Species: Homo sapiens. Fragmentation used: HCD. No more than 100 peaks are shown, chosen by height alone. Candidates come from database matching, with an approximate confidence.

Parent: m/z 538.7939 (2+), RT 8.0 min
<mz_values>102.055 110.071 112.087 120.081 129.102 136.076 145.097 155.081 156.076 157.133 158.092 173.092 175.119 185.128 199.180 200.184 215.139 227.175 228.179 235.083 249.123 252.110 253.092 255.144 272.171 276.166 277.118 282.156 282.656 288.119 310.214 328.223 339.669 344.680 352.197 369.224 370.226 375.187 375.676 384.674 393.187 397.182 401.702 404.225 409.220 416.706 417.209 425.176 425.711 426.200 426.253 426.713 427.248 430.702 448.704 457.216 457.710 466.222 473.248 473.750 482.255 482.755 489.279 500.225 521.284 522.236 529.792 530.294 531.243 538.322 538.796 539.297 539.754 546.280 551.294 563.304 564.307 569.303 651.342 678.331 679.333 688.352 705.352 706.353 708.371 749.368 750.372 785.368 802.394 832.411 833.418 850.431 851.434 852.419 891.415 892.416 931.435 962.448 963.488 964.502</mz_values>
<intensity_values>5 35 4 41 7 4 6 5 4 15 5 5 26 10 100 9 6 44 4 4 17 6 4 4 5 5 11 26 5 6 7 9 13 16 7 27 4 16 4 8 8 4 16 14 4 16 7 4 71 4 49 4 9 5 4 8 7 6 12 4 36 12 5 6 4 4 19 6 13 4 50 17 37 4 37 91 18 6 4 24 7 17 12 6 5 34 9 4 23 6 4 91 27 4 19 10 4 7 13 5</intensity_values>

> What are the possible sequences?
1) LLTADHGPPR (99%)

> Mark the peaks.
Imm-H: 110.071
Imm-R-NH3: 112.087
int. TA-CO: 145.097
int. GP: 155.081
y1-NH3: 158.092
int. TA: 173.092
y1: 175.119
a2: 199.180
a2 M+1: 200.184
int. LT: 215.139
b2: 227.175
b2 M+1: 228.179
int. DH: 253.092
y2-NH3: 255.144
y2: 272.171
y5^2+: 282.156
y5^2+ M+1: 282.656
int. TAD: 288.119
b3-H2O: 310.214
b3: 328.223
y6^2+: 339.669
y3-NH3: 352.197
y3: 369.224
y3 M+1: 370.226
y7^2+: 375.187
y4-NH3: 409.220
y8-H2O^2+: 416.706
y8-H2O^2+ M+1: 417.209
int. TADH: 425.176
y8^2+: 425.711
y9-H2O^2+: 473.248
y9-H2O^2+ M+1: 473.750
y9^2+: 482.255
y9^2+ M+1: 482.755
precursor-H2O^2+: 529.792
precursor-H2O^2+ M+1: 530.294
precursor^2+: 538.796
precursor^2+ M+1: 539.297
y5-NH3: 546.280
y5: 563.304
y5 M+1: 564.307
b6: 651.342
y6: 678.331
y6 M+1: 679.333
b7: 708.371
y7: 749.368
y7 M+1: 750.372
y8-H2O: 832.411
y8-H2O M+1: 833.418
Looks chimeric with: FENHFQTR/2 at m/z 539.75, with y2 276.166, b2 277.118, y3 404.225, y4 551.294, y5 688.352, y6 802.394, y7 931.435